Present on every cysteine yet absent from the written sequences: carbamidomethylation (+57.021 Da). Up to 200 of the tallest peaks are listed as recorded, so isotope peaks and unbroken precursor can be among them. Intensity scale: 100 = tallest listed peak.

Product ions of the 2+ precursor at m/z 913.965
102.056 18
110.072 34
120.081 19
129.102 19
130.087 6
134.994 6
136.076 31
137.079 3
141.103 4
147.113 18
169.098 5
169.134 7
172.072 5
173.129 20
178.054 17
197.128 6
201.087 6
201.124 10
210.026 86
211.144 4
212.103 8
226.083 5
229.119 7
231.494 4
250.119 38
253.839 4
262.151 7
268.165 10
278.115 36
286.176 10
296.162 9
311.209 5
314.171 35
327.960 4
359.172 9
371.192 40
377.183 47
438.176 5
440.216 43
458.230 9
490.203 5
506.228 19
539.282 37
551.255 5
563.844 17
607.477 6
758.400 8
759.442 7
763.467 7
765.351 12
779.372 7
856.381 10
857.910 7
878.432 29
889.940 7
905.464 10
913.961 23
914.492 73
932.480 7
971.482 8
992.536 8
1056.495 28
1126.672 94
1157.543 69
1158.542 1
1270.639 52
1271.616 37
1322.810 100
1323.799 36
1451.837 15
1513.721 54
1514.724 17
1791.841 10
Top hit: [+42.0106]-ASIGSVLTSLCEEYKK
Certainty: 99%
Could also be: nothing close
Mods: acetylation on the N-terminus; Backbone bonds with an ion: 9 of 15; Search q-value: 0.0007; Protein: Dolichyl-diphosphooligosaccharide--protein glycosyltransferase subunit OST2 (ACA1_153660, L8HID2); Neutral mass: 1825.915 Da; Stretches of unproven order: A1-S2, S9-L10, C11-K15
Peak annotations:
y(9) 1157.543
y(10) 1270.639
b(5)-H2O 440.216
b(4) 371.192
b(6)-H2O 539.282
b(3) 314.171
immonium Y 136.076
y(8) 1056.495
precursor++ 913.961
y(1)-H2O 129.102
immonium E 102.056
y(1) 147.113
y(6) 856.381
precursor-NH3++ 905.464
a(3) 286.176
b(3)-H2O 296.162
b(5) 458.230
b(2) 201.087
y(1)-NH3 130.087
immonium Y iso1 137.079
y(9) iso1 1158.542

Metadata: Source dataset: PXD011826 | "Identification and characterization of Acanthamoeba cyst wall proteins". Species: Acanthamoeba castellanii str. Neff. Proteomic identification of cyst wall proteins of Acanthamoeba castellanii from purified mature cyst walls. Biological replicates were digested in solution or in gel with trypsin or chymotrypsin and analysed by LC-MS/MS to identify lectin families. Sample details: strain: Neff; material: purified mature cyst walls. Digestion: trypsin.